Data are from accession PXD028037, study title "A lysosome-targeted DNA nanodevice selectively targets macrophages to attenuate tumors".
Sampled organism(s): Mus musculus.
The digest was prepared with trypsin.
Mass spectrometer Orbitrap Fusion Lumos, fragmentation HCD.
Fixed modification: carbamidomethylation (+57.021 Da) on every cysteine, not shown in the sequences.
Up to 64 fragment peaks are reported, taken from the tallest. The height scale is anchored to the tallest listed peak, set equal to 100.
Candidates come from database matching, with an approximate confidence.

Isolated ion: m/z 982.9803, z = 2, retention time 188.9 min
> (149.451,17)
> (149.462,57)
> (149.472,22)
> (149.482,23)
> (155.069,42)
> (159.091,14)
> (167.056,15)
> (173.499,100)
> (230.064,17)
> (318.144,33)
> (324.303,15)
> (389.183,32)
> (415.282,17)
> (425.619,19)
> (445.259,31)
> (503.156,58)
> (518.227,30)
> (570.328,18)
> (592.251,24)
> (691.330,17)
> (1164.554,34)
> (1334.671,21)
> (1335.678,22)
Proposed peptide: [Acetyl]-AGFAEIGLSSWLVEQCR (strong, 90%)
Molecular formula: C87H133N23O27S
Intensity explained: 34%
From protein: Probable ATP-dependent RNA helicase DDX49 (Ddx49, Q4FZF3)
Protein positions: 2-18
Protein's organism: Mus musculus
Measured neutral mass: 1963.946 Da
Stretches of unproven order: A1-F3, G7-L8, S9-L12, E14-R17
Ion assignments:
> (149.451,17) "?"
> (149.462,57) "?"
> (149.472,22) "?"
> (149.482,23) "?"
> (155.069,42) "?"
> (159.091,14) "immonium W"
> (167.056,15) "?"
> (173.499,100) "?"
> (230.064,17) "?"
> (318.144,33) "b3"
> (324.303,15) "?"
> (389.183,32) "b4"
> (415.282,17) "?"
> (425.619,19) "?"
> (445.259,31) "?"
> (503.156,58) "?"
> (518.227,30) "b5"
> (570.328,18) "?"
> (592.251,24) "y4"
> (691.330,17) "y5"
> (1164.554,34) "y9"
> (1334.671,21) "y11"
> (1335.678,22) "y11 isotope"